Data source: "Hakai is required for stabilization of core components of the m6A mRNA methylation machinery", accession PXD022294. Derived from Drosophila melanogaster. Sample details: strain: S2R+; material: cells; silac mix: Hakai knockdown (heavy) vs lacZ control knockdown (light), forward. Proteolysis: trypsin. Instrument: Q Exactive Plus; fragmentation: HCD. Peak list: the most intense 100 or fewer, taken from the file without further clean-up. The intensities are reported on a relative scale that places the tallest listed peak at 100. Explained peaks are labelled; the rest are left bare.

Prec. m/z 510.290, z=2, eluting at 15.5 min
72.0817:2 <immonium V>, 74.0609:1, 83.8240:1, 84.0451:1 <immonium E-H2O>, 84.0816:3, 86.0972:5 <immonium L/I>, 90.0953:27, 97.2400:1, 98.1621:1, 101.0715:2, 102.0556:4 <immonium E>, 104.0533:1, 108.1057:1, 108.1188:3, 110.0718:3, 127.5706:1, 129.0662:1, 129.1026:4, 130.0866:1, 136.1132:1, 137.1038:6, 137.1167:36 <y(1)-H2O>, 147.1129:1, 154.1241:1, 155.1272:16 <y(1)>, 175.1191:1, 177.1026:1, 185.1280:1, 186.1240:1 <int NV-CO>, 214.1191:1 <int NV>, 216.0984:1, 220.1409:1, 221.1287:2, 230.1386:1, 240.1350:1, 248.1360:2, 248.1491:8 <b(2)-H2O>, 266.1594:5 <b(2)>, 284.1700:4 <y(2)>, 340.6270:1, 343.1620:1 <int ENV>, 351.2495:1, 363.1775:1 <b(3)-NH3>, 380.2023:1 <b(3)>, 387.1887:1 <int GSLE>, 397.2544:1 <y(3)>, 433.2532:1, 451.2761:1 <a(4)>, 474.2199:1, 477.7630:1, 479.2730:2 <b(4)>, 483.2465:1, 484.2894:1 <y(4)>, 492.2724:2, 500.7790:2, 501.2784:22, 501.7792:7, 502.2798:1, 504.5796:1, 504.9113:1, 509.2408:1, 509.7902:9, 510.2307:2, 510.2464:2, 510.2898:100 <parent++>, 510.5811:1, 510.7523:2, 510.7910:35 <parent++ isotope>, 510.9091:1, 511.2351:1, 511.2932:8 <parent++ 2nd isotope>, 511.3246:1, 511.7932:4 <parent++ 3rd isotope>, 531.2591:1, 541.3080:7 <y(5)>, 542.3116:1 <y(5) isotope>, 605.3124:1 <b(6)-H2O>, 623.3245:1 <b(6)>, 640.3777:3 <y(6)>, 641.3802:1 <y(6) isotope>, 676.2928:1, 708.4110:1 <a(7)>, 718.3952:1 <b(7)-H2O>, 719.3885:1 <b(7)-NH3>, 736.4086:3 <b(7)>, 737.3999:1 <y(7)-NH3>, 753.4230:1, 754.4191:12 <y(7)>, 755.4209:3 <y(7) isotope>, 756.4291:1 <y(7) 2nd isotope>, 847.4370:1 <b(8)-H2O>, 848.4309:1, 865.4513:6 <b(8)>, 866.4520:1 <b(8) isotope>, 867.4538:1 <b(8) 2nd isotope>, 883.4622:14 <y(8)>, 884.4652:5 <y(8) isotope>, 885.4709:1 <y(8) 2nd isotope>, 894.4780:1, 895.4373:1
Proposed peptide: K(+8)ENVGSLEK(+8) (prob. 0.99)
Elemental formula: C30[13C]12H74N8[15N]4O16
Calculated monoisotopic mass: 1018.5630 Da
Intensity explained: 70%
Bonds covered: 8 of 8
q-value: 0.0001
Protein match: IGF-II mRNA-binding protein, isoform L (Imp, M9NF14)
Location: 181-189
Organism: Drosophila melanogaster